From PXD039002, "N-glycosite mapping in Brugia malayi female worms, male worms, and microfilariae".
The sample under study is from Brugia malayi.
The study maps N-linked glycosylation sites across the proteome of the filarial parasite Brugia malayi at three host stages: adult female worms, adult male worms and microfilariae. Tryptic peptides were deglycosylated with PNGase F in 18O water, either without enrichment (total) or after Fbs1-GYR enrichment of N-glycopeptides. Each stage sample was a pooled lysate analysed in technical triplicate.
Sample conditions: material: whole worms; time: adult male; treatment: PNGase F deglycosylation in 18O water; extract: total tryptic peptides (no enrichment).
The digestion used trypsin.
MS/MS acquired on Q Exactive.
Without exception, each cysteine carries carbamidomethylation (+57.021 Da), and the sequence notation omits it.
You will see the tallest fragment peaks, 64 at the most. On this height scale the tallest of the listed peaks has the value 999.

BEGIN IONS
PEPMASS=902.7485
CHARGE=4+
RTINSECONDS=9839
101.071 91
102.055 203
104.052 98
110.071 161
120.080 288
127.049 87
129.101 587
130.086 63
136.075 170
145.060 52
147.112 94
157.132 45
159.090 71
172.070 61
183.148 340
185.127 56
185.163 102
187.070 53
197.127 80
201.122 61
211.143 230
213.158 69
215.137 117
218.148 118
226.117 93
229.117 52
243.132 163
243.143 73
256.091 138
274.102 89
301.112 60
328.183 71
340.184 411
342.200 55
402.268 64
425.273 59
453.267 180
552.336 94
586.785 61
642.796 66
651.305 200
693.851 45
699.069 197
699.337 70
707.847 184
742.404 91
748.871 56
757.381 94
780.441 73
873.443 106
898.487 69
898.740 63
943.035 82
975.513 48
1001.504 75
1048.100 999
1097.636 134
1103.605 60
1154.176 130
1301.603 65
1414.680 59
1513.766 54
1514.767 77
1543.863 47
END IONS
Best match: GSELNKLMQNGELVPLEIVLDLVKEAMIEAIAK
Confidence: near certain
Calculated monoisotopic mass: 3606.9616 Da
Precursor error: +0.9 ppm
Explained intensity: 88%
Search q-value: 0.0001
Organism: Brugia malayi
Order not fixed by the main ion series: G1-S2, L4-L7, N10-G11, P15-L16, E17-V19, L20-V23, E25-E29, A30-I31
What each peak is:
101.071 Imm-Q
102.055 Imm-E
104.052 Imm-M
127.049 b2-H2O
129.101 y1-H2O
130.086 y1-NH3
145.060 b2
147.112 y1
157.132 int(AI-CO)
172.070 int(NG)
183.148 int(PL-CO)
185.127 int(AI)
185.163 int(LV-CO)
187.070 int(GE)
197.127 int(VP)
201.122 y2-NH3
211.143 int(PL)
213.158 int(LV)
215.137 int(EL-CO)
218.148 y2
229.117 int(LD)
243.132 int(EL)
243.143 int(NK)
256.091 b3-H2O
274.102 b3
301.112 int(NGE)
328.183 int(VLD)
340.184 int(PLE)
342.200 int(ELV)
402.268 y4
453.267 int(PLEI)
552.336 int(PLEIV)
586.785 b11++
642.796 b12-NH3++
651.305 b12++
699.069 y19+++
699.337 b13-NH3++
707.847 b13++
742.404 b7
748.871 b14-NH3++
757.381 b14++
873.443 b8
898.487 precursor-NH3++++
898.740 precursor-NH3++++ isotope
943.035 y17++
975.513 y9
1001.504 b9
1048.100 y19++
1097.636 y20++
1103.605 y10
1154.176 y21++
1301.603 b12
1414.680 b13
1513.766 b14
1514.767 b14 isotope
1543.863 y14